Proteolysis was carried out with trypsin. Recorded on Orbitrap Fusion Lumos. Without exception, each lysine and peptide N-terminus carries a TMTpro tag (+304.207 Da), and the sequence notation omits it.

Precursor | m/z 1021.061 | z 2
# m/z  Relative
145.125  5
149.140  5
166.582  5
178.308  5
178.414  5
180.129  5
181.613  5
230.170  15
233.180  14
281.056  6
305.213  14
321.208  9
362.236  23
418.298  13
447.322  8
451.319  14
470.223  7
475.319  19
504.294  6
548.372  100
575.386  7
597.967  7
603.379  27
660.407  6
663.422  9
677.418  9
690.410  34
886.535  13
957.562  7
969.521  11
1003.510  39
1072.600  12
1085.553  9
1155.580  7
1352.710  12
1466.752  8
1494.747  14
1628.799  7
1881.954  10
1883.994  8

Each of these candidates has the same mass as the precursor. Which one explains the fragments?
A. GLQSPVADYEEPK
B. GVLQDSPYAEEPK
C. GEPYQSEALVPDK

GLQSPVADYEEPK, labeled A.

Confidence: almost certain, 99%
Marked peaks:
305.213 → tag ion
362.236 → b1
447.322 → a2
451.319 → y1
475.319 → b2
548.372 → y2
575.386 → a3
603.379 → b3
677.418 → y3
690.410 → b4
886.535 → b6
957.562 → b7
969.521 → y5
1072.600 → b8
1155.580 → y7